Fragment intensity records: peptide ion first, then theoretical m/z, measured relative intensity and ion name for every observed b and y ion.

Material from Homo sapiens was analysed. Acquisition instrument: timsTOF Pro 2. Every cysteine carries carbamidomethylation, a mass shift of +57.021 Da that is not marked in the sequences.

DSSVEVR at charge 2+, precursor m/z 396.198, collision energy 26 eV
274.187:21(y2) 403.230:71(y3) 502.298:100(y4) 589.330:60(y5) 676.362:9(y6)

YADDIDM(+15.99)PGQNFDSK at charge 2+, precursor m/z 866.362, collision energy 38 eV
349.172:55(y3) 465.162:100(b4) 578.246:85(b5) 610.283:60(y5) 693.273:60(b6)

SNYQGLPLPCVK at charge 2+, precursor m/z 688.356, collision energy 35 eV
202.082:14(b2) 365.146:35(b3) 406.212:21(y3) 493.204:23(b4) 503.265:100(y4) 550.226:38(b5)
616.349:12(y5) 663.310:8(b6) 713.401:63(y6) 760.362:20(b7) 826.486:18(y7) 873.446:12(b8)
883.507:47(y8) 1011.566:9(y9)

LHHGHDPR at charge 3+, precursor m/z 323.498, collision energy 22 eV
272.172:100(y2) 359.673:42(y6^2+) 445.231:21(b4) 581.279:35(y5) 718.338:50(y6)

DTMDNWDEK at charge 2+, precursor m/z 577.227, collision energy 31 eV
217.082:10(b2) 276.155:17(y2) 348.122:5(b3) 391.182:23(y3) 463.149:12(b4) 577.192:6(b5)
577.262:26(y4) 691.305:23(y5) 763.272:8(b6) 806.332:100(y6) 937.372:51(y7) 1038.420:3(y8)

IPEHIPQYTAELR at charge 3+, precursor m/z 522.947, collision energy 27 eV
288.203:57(y2) 295.169:67(y5^2+) 340.187:11(b3) 344.195:50(b6^2+) 408.224:71(b7^2+) 417.246:47(y3)
477.246:89(b4) 488.283:100(y4) 489.256:43(y8^2+) 489.756:55(b8^2+) 589.330:100(y5) 590.330:53(b5)
614.328:65(y10^2+) 687.382:21(b6) 727.375:30(y12^2+) 752.394:49(y6) 815.441:10(b7) 880.452:27(y7)
977.505:100(y8) 978.504:48(b8) 1090.589:52(y9)

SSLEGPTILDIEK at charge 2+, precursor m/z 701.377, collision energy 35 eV
276.155:33(y2) 288.155:38(b3) 389.239:15(y3) 417.198:47(b4) 474.219:54(b5) 504.266:35(y4)
571.272:16(b6) 617.350:100(y5) 672.320:39(b7) 730.435:30(y6) 785.404:21(b8) 831.482:14(y7)
928.535:70(y8) 985.556:65(y9) 1114.599:27(y10) 1126.599:18(b11)

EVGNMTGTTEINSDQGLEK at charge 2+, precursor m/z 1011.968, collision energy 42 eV
276.155:96(y2) 389.239:55(y3) 400.183:92(b4) 446.261:55(y4) 531.223:21(b5) 574.320:100(y5)
632.271:51(b6) 689.346:43(y6) 776.378:60(y7) 790.340:83(b8) 890.421:51(y8) 1003.505:47(y9)
1020.430:21(b10) 1133.514:28(b11) 1233.596:55(y11) 1334.643:51(y12)

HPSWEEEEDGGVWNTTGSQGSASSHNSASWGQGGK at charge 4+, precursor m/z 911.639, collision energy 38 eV
637.273:41(b5) 719.347:17(y7) 945.920:33(y20^2+) 996.444:39(y21^2+) 1053.465:100(y22^2+)